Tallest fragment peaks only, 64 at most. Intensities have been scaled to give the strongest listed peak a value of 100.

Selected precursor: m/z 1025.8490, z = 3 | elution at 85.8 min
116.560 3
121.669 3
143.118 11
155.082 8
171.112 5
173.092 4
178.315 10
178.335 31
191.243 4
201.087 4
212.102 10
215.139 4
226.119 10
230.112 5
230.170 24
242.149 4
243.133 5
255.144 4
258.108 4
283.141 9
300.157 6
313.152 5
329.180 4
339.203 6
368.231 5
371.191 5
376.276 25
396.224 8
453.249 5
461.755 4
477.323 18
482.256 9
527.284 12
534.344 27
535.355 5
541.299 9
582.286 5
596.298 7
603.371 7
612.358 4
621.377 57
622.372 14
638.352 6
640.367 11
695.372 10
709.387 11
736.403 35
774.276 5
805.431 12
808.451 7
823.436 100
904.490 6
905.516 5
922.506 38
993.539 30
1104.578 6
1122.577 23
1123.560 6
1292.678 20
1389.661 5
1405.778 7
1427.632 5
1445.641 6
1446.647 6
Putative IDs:
1. VGEAGLLSVDC(cam)SEAGPGALGLEAVSDSGTK(tmt) [0.90]
Modified residues: carbamidomethylation on C11 and a TMT 6/10/11-plex tag on K30 | Monoisotopic mass: 3074.5281 Da | Precursor error: -0.9 ppm | Intensity explained: 79% | Bonds covered: 14 of 29 | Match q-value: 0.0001 | Taxon: Homo sapiens | Observed mass: 3074.525 Da | Stretches of unproven order: V1-L6, S8-G15, P16-A18, G20-L21
Peak annotations: internal GL-CO = 143.118, internal GP = 155.082, internal GL = 171.112, internal EA-CO = 173.092, internal EA = 201.087, internal GPG = 212.102, internal LE-CO = 215.139, internal AGP = 226.119, intact tag = 230.170, internal AGL = 242.149, internal LE = 243.133, internal GEA = 258.108, internal AGPG = 283.141, internal GLE = 300.157, internal PGAL = 339.203, internal EAGL = 371.191, y1+ = 376.276, internal PGALG = 396.224, y7-NH3++ = 453.249, y7++ = 461.755, y2+ = 477.323, b6+ = 527.284, y3+ = 534.344, y4-H2O+ = 603.371, y4+ = 621.377, b7+ = 640.367, b8-H2O+ = 709.387, y5+ = 736.403, y6-H2O+ = 805.431, b9-H2O+ = 808.451, y6+ = 823.436, y7-H2O+ = 904.490, y7+ = 922.506, y8+ = 993.539, y9-H2O+ = 1104.578, y9+ = 1122.577, y11+ = 1292.678, y12+ = 1405.778, b15-H2O+ = 1427.632, b15+ = 1445.641, b15+ iso1 = 1446.647

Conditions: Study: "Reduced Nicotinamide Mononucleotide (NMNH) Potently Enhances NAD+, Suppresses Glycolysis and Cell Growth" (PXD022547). Sample organism: Homo sapiens. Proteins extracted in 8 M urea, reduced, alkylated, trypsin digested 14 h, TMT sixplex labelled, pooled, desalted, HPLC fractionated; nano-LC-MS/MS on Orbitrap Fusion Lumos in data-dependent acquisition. Conditions of this sample: material: cultured cells. Cleavage enzyme: trypsin. Fragment spectra were generated by HCD and measured on Orbitrap Fusion Lumos.